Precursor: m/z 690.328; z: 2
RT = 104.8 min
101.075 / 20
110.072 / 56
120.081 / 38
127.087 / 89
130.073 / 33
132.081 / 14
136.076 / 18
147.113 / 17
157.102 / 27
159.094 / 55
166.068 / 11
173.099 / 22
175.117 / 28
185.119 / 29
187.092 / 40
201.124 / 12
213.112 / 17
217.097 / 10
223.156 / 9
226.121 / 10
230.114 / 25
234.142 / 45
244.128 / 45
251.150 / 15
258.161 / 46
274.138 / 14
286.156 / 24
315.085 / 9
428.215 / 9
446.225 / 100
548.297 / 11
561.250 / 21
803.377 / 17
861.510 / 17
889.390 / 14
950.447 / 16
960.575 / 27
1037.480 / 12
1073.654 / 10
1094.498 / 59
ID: VWGSFLEDPDSK
Confidence: near certain, 99%
Mods: none; Formula: C63H90N14O21; Monoisotopic mass: 1378.6405 Da; Explained intensity: 42%; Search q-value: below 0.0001; Order taken from the database: V1-W2, L6-E7, P9-D10
Explained peaks:
| m/z | ion |
|---|---|
| 446.23 | y_4 |
| 1094.50 | y_10 |
| 159.09 | imm(W) |
| 258.16 | a_2 |
| 234.14 | y_2 |
| 120.08 | imm(F) |
| 286.16 | b_2 |
| 561.25 | y_5 |
| 147.11 | y_1 |
| 803.38 | y_7 |
| 950.45 | y_8 |
| 1037.48 | y_9 |
| 428.22 | y_4-18 |

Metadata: The material is from Gallus gallus. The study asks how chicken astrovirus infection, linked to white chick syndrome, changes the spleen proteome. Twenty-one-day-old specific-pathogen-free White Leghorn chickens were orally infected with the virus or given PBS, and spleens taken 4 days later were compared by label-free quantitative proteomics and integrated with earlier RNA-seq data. Proteins were proteolysed with trypsin. Spectra were acquired on Q Exactive.